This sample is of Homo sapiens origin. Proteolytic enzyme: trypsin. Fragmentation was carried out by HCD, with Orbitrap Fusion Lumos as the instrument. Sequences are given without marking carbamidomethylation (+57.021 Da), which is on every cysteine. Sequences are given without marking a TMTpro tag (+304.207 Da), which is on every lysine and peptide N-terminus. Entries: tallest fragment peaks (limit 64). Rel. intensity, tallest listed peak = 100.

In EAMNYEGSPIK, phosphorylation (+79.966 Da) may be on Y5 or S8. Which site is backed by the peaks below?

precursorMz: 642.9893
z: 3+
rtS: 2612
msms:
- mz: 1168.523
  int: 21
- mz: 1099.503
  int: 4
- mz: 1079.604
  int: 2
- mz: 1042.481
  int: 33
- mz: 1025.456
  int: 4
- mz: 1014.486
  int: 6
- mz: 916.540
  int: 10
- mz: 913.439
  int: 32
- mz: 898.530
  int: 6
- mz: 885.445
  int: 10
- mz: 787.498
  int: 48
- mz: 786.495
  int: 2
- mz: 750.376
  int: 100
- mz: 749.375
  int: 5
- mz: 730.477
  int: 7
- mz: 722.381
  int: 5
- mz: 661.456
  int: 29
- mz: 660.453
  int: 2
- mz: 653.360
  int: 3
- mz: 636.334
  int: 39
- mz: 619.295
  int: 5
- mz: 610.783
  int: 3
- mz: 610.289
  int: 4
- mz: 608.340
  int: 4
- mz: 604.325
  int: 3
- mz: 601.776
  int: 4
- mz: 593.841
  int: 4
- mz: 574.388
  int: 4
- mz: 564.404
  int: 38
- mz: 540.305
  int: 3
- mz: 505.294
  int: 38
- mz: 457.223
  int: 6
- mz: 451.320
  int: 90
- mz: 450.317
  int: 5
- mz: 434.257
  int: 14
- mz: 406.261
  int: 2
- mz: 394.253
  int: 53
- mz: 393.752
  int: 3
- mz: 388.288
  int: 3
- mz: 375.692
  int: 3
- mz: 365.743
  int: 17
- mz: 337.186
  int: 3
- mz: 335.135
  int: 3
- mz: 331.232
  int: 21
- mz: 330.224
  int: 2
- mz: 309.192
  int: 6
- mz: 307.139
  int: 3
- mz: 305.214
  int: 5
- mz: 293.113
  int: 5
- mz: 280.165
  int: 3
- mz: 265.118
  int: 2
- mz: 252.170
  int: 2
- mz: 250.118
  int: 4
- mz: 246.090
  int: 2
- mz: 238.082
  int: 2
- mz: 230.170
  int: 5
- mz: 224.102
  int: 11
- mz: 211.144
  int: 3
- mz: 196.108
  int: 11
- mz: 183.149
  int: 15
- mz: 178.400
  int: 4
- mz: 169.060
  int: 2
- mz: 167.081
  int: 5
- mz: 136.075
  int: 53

With the modification at S8, the peptide reads EAMNYEGS[Phospho]PIK. S8 accounts for b5 at 913.439, b6 at 1042.481 and b7 at 1099.503, which Y5 cannot do.

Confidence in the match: almost certain
Fragment annotation: 136.08 (imm(Y)) | 183.15 (internal PI-CO) | 211.14 (internal PI) | 246.09 (internal MN) | 265.12 (internal YE-CO) | 293.11 (internal YE) | 305.21 (whole tag) | 331.23 (y3 2+) | 365.74 (y4-H3PO4 2+) | 394.25 (y5-H3PO4 2+) | 406.26 (a1) | 434.26 (b1) | 451.32 (y1) | 505.29 (b2) | 540.31 (y7-H3PO4 2+) | 564.40 (y2) | 608.34 (a3) | 636.33 (b3) | 661.46 (y3) | 722.38 (a4) | 730.48 (y4-H3PO4) | 750.38 (b4) | 787.50 (y5-H3PO4) | 885.45 (a5) | 913.44 (b5) | 916.54 (y6-H3PO4) | 1014.49 (a6) | 1025.46 (b6-NH3) | 1042.48 (b6) | 1079.60 (y7-H3PO4) | 1099.50 (b7) | 1168.52 (b8-H3PO4)